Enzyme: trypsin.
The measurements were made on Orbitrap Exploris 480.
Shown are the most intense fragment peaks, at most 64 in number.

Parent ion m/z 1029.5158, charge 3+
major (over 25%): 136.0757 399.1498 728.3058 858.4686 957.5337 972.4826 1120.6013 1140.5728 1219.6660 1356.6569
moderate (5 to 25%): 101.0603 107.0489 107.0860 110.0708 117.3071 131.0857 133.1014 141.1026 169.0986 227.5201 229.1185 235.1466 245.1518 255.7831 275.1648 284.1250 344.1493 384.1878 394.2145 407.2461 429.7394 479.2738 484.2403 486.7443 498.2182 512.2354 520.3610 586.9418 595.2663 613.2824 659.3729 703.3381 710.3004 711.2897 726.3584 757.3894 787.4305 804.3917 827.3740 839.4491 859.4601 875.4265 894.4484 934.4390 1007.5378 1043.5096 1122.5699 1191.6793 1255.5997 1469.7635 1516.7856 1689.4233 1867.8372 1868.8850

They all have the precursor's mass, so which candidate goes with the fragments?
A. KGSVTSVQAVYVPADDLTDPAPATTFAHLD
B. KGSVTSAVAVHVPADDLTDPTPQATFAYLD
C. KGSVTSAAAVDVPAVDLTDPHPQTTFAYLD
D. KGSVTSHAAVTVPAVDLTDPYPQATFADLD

A fits best. b and y ions matched: 20 for A, 0 for B, 0 for C and 1 for D.

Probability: 0.99
Peak identities: 110.0708 [imm(H)]; 136.0757 [imm(Y)]; 169.0986 [b2-NH3]; 229.1185 [y2-H2O]; 284.1250 [internal-PAD]; 384.1878 [y3]; 394.2145 [b8²⁺]; 399.1498 [internal-PADD]; 429.7394 [b9²⁺]; 479.2738 [b10²⁺]; 486.7443 [y9²⁺]; 512.2354 [internal-PADDL]; 613.2824 [internal-PADDLT]; 659.3729 [b7]; 703.3381 [y6]; 726.3584 [y14-H2O²⁺]; 787.4305 [b8]; 804.3917 [y7]; 858.4686 [b9]; 875.4265 [y8]; 934.4390 [y18²⁺]; 957.5337 [b10]; 972.4826 [y9]; 1043.5096 [y10]; 1120.6013 [b11]; 1122.5699 [y11-H2O]; 1140.5728 [y11]; 1191.6793 [a12]; 1219.6660 [b12]; 1255.5997 [y12]; 1356.6569 [y13]